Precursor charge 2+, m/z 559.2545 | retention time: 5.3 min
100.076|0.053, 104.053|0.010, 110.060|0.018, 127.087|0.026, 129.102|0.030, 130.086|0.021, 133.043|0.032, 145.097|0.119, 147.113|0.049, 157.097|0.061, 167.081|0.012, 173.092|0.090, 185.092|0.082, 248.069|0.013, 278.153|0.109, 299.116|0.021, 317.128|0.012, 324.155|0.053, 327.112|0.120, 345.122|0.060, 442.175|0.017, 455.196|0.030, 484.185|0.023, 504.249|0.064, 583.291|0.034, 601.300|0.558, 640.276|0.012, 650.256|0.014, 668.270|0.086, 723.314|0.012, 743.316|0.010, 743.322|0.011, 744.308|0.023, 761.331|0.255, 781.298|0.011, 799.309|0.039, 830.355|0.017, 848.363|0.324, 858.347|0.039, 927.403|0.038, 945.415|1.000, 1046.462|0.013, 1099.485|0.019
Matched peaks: 147.113 y1, 278.153 y2, 504.249 y4, 601.300 y5, 761.331 y6, 848.363 y7, 945.415 y8, 1046.462 y9, 173.092 b2, 129.102 y1-H2O, 130.086 y1-NH3, 583.291 y5-H2O, 743.322 y6-H2O, 744.308 y6-NH3, 830.355 y7-H2O, 927.403 y8-H2O, 145.097 a2, 157.097 internal-PS-CO, 167.081 internal-PS-H2O, 185.092 internal-PS, 248.069 internal-SC(cam), 324.155 internal-PPE, 327.112 internal-PSC(cam)-H2O, 345.122 internal-PSC(cam), 442.175 internal-PSC(cam)P, 455.196 internal-PPEM, 484.185 internal-C(cam)PPE, 668.270 internal-PSC(cam)PPE, 104.053 imm M, 133.043 imm C(cam)
Plausible peptides: {"ATPSC(cam)PPEMK": "99%"}
Precursor mass error: +0.1 ppm
Intensity explained: 92%
Bonds covered: 8 of 9
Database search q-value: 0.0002

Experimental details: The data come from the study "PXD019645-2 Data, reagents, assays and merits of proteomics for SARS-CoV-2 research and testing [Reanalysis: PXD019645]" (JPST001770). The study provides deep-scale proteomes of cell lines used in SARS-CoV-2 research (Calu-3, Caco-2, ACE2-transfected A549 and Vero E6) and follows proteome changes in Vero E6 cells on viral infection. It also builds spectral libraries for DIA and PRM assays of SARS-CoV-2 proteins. Proteins were digested with trypsin. Spectra from Orbitrap Fusion Lumos.